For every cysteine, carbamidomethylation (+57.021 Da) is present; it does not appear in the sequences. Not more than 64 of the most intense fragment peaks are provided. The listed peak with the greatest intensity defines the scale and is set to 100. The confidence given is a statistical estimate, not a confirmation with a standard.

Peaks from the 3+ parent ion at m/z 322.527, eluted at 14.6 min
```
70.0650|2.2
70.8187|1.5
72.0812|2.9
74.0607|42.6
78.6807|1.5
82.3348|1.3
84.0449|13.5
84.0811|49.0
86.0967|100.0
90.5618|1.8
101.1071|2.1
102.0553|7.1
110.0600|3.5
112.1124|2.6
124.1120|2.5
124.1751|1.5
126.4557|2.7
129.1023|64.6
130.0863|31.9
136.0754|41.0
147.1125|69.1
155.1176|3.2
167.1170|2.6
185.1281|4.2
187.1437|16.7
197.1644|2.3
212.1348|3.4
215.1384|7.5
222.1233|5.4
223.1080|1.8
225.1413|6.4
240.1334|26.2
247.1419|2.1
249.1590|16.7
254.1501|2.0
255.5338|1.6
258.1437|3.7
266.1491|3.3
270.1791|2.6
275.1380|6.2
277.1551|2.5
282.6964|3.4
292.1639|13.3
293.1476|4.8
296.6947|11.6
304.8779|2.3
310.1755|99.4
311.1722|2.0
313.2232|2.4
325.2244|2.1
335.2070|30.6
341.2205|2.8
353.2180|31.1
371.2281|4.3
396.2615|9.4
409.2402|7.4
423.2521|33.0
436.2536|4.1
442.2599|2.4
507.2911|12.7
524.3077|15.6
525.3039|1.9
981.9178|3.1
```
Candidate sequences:
  EKLATLYK (99%)
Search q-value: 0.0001 | Order not fixed by the main ion series: E1-K2
What each peak is:
74.0607 → y1²⁺
84.0449 → immonium E-H2O
84.0811 → immonium K-NH3
86.0967 → immonium L/I
101.1071 → immonium K
102.0553 → a1
129.1023 → y1-H2O
130.0863 → y1-NH3
136.0754 → immonium Y
147.1125 → y1
185.1281 → internal-LA
187.1437 → internal-TL-CO
212.1348 → y3²⁺
215.1384 → internal-TL
240.1334 → b2-H2O
249.1590 → internal-LY-CO
258.1437 → b2
277.1551 → internal-LY
292.1639 → y2-H2O
293.1476 → y2-NH3
310.1755 → y2
313.2232 → internal-KLA
353.2180 → b3-H2O
371.2281 → b3
423.2521 → y3
442.2599 → b4
524.3077 → y4
525.3039 → b5-H2O

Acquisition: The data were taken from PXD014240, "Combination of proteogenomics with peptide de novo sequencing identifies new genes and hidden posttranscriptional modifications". The biological material was derived from Sordaria macrospora. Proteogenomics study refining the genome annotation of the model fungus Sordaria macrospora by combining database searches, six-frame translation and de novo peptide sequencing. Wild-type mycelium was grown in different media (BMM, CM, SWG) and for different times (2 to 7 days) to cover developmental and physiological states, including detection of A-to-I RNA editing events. Conditions of this sample: strain: R19027 (wild type); genotype: wild type; genome: PRJNA391581; material: mycelium; time: 7 days; medium: BMM liquid medium; method: trypsin digestion, pH 8. The proteins were cleaved with trypsin.